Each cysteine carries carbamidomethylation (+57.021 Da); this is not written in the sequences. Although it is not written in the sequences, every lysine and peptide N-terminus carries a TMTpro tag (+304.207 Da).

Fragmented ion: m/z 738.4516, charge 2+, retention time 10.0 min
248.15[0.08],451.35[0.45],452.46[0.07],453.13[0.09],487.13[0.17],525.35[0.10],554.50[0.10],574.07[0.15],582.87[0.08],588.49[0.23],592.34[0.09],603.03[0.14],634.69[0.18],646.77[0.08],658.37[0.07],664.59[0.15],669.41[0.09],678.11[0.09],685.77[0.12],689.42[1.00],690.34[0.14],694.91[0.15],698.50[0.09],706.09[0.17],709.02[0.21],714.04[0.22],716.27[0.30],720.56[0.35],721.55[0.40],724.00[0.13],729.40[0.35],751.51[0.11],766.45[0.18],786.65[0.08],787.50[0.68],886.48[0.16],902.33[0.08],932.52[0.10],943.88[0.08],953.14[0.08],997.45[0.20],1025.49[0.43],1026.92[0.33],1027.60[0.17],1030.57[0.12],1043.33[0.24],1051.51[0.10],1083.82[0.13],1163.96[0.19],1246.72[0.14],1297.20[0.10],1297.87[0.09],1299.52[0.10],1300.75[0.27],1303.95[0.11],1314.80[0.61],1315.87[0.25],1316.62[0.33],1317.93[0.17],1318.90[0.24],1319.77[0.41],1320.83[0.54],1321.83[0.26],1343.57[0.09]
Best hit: RIDAQHK (90%)
PTMs: only the fixed ones | Formula: C52[13C]14H112N16[15N]4O17 | Precursor error: +1.4 ppm | Cleavages seen: 5 of 6 | Organism: Mus musculus | Precursor neutral mass: 1474.889 Da | Order taken from the database: R1-I2
Fragment annotation: 451.35 y1 | 452.46 y1 isotope | 588.49 y2 | 689.42 b3 | 690.34 b3 isotope | 698.50 y3-H2O | 716.27 y3 | 729.40 precursor-H2O^2+ | 787.50 y4 | 902.33 y5 | 1025.49 b6

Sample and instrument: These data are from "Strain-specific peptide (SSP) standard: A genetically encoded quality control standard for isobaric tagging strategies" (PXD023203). Origin (species): Mus musculus. Sample conditions: material: liver; mixed channels: liver from 8 mouse strains (129S1/SvImJ, A/J, C57BL/6J, CAST/EiJ, NOD/ShiLtJ, NZO/HlLtJ, PWK/PhJ, WSB/EiJ). Protein digestion was performed with trypsin. Fragmentation by CID; spectra measured on Orbitrap Eclipse. Low-resolution MS/MS; allow 0.5 m/z on fragment masses.